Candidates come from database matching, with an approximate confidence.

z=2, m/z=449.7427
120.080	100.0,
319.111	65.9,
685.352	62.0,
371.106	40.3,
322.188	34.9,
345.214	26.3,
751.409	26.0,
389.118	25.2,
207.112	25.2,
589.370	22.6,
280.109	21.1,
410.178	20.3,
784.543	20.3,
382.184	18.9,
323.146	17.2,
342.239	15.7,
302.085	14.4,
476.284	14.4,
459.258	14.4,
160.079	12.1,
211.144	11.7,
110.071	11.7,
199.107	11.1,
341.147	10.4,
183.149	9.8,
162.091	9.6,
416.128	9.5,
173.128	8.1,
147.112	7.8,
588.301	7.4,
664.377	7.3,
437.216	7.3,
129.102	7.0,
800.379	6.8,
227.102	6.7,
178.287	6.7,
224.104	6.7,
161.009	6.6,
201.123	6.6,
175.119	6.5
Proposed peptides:
1) FSANHPLL: weak
Observed mass: 897.471 Da
Fragment matches:
110.071,imm(H)
120.080,imm(F)
207.112,a2
323.146,int(ANH)
342.239,y3
410.178,int(SANH)
664.377,y6
751.409,y7

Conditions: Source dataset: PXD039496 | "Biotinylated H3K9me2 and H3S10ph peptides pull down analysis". organism=Mus musculus. Recorded for this sample: strain: EGFP-SSC cell line; material: spermatogonial stem cell lysate; treatment: H3S10ph peptide bait; time: 48 h differentiation co-culture; extract: biotin-streptavidin peptide pull-down, on-bead digest. Peptides were produced with trypsin as the protease. The measurements were made on Orbitrap Fusion Lumos. Fragments with a clear isotope pattern were recalculated as singly charged ions.